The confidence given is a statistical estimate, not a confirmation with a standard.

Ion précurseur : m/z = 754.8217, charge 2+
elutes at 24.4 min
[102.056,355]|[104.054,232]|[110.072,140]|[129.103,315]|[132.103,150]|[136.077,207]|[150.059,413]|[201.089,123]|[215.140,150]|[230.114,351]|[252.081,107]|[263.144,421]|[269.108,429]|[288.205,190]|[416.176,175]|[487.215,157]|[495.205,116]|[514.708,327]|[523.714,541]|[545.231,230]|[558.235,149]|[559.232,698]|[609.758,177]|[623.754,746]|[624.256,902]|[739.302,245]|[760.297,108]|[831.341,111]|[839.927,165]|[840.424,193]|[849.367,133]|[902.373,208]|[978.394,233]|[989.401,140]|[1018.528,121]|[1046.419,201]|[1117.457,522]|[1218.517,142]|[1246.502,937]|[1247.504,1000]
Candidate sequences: {"MHFAHDYSGAEIM": 0.99}
PTMs: none
Precursor mass error: +4.3 ppm
Intensity explained: 75%
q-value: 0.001
Residues whose order the peaks leave open: M1-H2, H5-D6
Ion assignments: 102.06 -> immonium E, 104.05 -> immonium M, 110.07 -> immonium H, 136.08 -> immonium Y, 150.06 -> y(1)+, 201.09 -> AE internal, 263.14 -> y(2)+, 269.11 -> b(2)+, 416.18 -> b(3)+, 487.22 -> b(4)+, 495.21 -> b(8)++, 514.71 -> b(9)-H2O++, 523.71 -> b(9)++, 559.23 -> b(10)++, 623.75 -> b(11)++, 624.26 -> b(11)++ isotope, 739.30 -> b(6)+, 902.37 -> b(7)+, 989.40 -> b(8)+, 1046.42 -> b(9)+, 1117.46 -> b(10)+, 1246.50 -> b(11)+, 1247.50 -> b(11)+ isotope

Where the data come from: This sample is of Desulfofundulus sp. TPOSR origin. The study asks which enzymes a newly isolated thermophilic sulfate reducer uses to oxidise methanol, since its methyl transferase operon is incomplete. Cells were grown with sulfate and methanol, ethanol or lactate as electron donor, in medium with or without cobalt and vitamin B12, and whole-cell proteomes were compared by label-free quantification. Sample conditions: strain: TPOSR (DSM 110707); genome: GCF_011393055.1; material: cells; time: mid-exponential phase. Digestion of the proteins employed trypsin. Precursors were fragmented using HCD; instrument: Orbitrap Exploris 480.